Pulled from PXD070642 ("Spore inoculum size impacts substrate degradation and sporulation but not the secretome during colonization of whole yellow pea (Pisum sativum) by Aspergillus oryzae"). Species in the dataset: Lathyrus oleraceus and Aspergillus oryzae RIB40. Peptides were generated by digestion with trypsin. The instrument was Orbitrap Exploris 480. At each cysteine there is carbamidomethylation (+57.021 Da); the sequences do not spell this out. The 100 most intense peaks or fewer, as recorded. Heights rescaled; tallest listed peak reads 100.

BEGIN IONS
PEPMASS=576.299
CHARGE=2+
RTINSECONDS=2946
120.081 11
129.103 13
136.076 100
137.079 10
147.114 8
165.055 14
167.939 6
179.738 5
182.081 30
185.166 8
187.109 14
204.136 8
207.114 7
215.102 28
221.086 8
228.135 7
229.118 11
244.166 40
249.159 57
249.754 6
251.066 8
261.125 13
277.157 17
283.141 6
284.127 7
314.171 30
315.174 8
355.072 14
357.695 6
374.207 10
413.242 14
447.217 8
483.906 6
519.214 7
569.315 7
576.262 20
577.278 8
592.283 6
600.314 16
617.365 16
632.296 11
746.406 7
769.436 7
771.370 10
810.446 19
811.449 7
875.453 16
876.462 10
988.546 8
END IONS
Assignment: YLEEPYIPK (confidence 99%)
Formula: C56H82N10O16 | Theoretical neutral mass: 1150.5910 Da | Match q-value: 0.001 | From protein: DNA, SC003 (AO090003001095, Q2UJS5) | Position in protein: 332-340 | Organism: Aspergillus oryzae | Order not shown by the fragments: Y6-I7
Peak labels: y1-H2O = 129.103, imm(Y) = 136.076, imm(Y) 13C = 137.079, y1 = 147.114, y2 = 244.166, a2 = 249.159, int. PY = 261.125, b2 = 277.157, int. PYI = 374.207, int. EEPY = 519.214, y5 = 617.365, b5 = 632.296, y6 = 746.406, y7 = 875.453, y7 13C = 876.462, y8 = 988.546